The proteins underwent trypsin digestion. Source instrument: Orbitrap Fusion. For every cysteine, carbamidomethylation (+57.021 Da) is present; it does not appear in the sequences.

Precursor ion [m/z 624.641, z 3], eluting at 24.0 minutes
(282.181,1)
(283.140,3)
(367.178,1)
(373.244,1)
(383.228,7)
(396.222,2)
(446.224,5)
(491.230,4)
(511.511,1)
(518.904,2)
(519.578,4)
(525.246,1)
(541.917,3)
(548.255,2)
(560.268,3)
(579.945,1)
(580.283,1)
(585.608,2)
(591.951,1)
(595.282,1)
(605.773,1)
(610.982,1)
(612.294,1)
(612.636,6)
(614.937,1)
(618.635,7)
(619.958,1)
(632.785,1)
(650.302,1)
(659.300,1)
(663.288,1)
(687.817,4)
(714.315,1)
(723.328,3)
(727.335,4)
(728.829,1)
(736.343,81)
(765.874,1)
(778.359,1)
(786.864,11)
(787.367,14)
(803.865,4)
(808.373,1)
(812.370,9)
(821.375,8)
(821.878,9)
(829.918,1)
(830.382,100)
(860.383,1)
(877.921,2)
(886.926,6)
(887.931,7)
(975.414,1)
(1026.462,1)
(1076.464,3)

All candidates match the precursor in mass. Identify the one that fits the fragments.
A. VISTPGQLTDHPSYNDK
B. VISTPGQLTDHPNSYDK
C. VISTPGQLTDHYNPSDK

Candidate C.

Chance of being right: 99%
Peak identities: 282.181: b3-H2O | 283.140: internal-PGQ | 383.228: b4-H2O | 396.222: internal-PGQL | 446.224: y4 | 560.268: y5 | 595.282: y10++ | 612.294: internal-PGQLTD | 618.635: p-H2O+++ | 650.302: y11-H2O++ | 659.300: y11++ | 687.817: y12++ | 723.328: y6 | 727.335: y13-H2O++ | 736.343: y13++ | 778.359: y14-NH3++ | 786.864: y14++ | 787.367: y14++ M+1 | 821.375: y15-H2O++ | 821.878: y15-NH3++ | 830.382: y15++ | 860.383: y7 | 877.921: y16-H2O++ | 886.926: y16++ | 975.414: y8 | 1076.464: y9